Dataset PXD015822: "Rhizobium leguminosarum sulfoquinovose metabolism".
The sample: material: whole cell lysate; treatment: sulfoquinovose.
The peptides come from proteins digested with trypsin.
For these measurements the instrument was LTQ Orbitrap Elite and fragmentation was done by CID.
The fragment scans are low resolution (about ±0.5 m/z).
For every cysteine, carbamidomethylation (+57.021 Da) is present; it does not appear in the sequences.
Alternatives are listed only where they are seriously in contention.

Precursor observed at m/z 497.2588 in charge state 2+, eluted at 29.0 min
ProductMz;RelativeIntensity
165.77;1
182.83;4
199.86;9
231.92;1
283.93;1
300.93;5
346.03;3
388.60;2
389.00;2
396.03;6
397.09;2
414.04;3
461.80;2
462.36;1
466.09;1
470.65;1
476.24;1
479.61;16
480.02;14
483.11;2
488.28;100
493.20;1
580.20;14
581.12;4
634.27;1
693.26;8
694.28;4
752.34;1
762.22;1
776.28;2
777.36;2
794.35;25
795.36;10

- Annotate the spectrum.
  346.03 y3, 580.20 y5, 693.26 y6, 794.35 y7, 199.86 b2, 300.93 b3, 414.04 b4, 388.60 y7-H2O(2+), 182.83 b2-NH3, 396.03 b4-H2O, 488.28 precursor-H2O(2+), 581.12 y5 M+1, 694.28 y6 M+1, 795.36 y7 M+1

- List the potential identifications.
  * AQTLSFNGR (confidence 99%)

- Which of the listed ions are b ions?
  b2, b3 and b4.

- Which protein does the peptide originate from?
  DNA-directed RNA polymerase subunit beta (rpoB, B5ZYS7, Rhizobium leguminosarum), residues 2 to 10 (not unique: other genes encoding it, 1).

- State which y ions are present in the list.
  y3, y5, y6 and y7.

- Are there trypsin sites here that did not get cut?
  No missed cleavages.